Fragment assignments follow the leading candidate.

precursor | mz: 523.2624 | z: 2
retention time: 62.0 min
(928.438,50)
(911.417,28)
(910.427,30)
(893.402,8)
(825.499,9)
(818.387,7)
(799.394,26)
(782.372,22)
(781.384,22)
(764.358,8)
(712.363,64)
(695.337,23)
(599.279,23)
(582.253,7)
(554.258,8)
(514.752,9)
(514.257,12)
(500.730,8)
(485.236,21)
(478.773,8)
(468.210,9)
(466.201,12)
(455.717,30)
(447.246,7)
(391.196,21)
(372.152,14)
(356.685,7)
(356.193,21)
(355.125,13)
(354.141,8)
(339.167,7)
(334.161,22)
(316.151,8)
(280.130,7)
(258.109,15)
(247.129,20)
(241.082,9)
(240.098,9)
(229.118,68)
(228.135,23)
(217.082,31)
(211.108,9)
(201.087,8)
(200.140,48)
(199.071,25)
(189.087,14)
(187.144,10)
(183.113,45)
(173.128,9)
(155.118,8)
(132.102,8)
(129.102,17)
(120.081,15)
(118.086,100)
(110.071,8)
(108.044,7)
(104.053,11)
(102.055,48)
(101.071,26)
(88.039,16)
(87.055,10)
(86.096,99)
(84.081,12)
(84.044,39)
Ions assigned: y(1) at 118.086, y(2) at 247.129, y(3) at 334.161, y(4) at 447.246, y(7) at 818.387, b(2) at 228.135, b(3) at 356.193, b(4) at 485.236, b(5) at 599.279, b(6) at 712.363, b(7) at 799.394, b(8) at 928.438, y(2)-H2O at 229.118, y(3)-H2O at 316.151, b(2)-NH3 at 211.108, b(3)-NH3 at 339.167, b(4)-NH3 at 468.210, b(5)-NH3 at 582.253, b(6)-NH3 at 695.337, b(7)-H2O at 781.384, b(7)-NH3 at 782.372, b(8)-H2O at 910.427, b(8)-NH3 at 911.417, a(1) at 87.055, a(2) at 200.140, precursor-H2O 2+ at 514.257, precursor-NH3 2+ at 514.752, SE-CO internal at 189.087, SE-H2O internal at 199.071, SE internal at 217.082, QE-H2O internal at 240.098, QE internal at 258.109, QEN-H2O internal at 354.141, QEN internal at 372.152, immonium E-H2O at 84.044, immonium L/I at 86.096, immonium Q at 101.071, immonium E at 102.055
Best candidate: NLQENLSEV [high]
Bonds covered: 7 of 8; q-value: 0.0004; Species: Homo sapiens; Order not fixed by the main ion series: N1-L2

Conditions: The sample was taken from Homo sapiens. The sample: run type: fraction series; strain: SK-N-MC expressing HLA-A*02:01; material: cells; health: Ewing sarcoma; treatment: interferon gamma; dose: 100 IU/mL; time: 24 h; extract: HLA class I peptides (bb7.2 immunoprecipitation); fraction: 7. Protease: none. Acquired on Orbitrap Fusion with HCD.